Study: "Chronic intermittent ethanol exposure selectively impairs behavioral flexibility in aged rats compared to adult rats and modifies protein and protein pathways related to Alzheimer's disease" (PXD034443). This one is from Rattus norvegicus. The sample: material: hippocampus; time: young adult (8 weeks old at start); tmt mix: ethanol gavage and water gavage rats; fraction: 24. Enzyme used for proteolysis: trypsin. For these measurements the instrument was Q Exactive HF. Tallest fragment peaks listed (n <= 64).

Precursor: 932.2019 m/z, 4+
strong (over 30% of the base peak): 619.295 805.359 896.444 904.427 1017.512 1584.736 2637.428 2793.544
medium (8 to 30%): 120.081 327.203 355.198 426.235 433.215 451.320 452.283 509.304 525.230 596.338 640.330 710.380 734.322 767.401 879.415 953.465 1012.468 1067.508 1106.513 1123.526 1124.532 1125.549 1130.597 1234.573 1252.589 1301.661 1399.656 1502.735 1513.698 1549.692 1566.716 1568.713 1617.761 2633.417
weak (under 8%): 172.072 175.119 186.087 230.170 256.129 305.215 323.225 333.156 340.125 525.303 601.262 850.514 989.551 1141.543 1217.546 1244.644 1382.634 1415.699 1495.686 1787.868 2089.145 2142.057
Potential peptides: {"(+304.21)-FGSNGEGNGQFNAPTGVAVDSNGNIIVADWGNSR": "99%"}
Chemical formula: C153[13C]7H242N46[15N]2O55 | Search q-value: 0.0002 | Protein's organism: Rattus norvegicus
Ions assigned: 1017.512 = y9, 904.427 = y8, 619.295 = y5, 805.359 = y7, 1584.736 = b13, 896.444 = b6, 734.322 = y6, 1566.716 = b13-H2O, 710.380 = b4, 1399.656 = b11, 1124.532 = b9, 767.401 = b5, 1067.508 = b8, 120.081 = imm. F, 1252.589 = b10, 953.465 = b7, 1130.597 = y10, 452.283 = b1, 1617.761 = y15, 426.235 = internal PTGVA, 596.338 = b3, 433.215 = y4, 1234.573 = b10-H2O, 1301.661 = y12, 1106.513 = b9-H2O, 327.203 = internal GVAV, 1502.735 = y14, 355.198 = internal PTGV, 1513.698 = b12, 509.304 = b2, 879.415 = b6-NH3, 525.303 = internal PTGVAV, 1244.644 = y11, 1787.868 = y17, 172.072 = internal NG, 1382.634 = b11-NH3, 256.129 = internal PTG, 305.215 = tag ion, 175.119 = y1, 1495.686 = b12-H2O, 1415.699 = y13, 2142.057 = y21, 333.156 = internal GQF, 186.087 = internal GQ